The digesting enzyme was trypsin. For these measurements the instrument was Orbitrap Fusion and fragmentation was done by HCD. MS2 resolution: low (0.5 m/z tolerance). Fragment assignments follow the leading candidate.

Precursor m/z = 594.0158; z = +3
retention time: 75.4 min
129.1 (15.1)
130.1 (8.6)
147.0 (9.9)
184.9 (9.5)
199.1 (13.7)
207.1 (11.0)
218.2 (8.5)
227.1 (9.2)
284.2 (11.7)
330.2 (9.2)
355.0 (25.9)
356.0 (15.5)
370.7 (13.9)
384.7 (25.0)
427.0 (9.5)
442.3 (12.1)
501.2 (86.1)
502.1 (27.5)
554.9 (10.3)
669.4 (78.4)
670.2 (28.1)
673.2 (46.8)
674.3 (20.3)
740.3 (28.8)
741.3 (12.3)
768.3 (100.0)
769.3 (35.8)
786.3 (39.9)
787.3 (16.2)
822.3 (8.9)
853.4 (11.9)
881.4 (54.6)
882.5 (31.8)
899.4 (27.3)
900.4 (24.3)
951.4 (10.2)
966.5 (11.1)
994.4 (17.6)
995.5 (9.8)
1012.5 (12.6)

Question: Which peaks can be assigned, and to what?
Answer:
| m/z | ion |
|---|---|
| 147.0 | y1 |
| 218.2 | y2 |
| 384.7 | b7^2 or y8-18^2 |
| 442.3 | b4 |
| 501.2 | y5 |
| 502.1 | y5 iso1 |
| 669.4 | b6 |
| 670.2 | b6 iso1 |
| 673.2 | y7 |
| 674.3 | y7 iso1 |
| 740.3 | a7 |
| 768.3 | b7 |
| 769.3 | b7 iso1 |
| 786.3 | y8 |
| 787.3 | y8 iso1 |
| 881.4 | b8 |
| 882.5 | b8 iso1 |
| 899.4 | y9 |
| 994.4 | b9 |
| 995.5 | b9 iso1 |
| 1012.5 | y10 |

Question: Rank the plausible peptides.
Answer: IRGDINVLLIGDPSVAK
Reliability: 99%
Not ruled out: none found

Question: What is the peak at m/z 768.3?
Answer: The signal at m/z 768.3 corresponds to b7, namely the first 7 residues (IRGDINV), charge 1+.

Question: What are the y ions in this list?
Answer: y1, y2, y5, y7, y8, y9 and y10.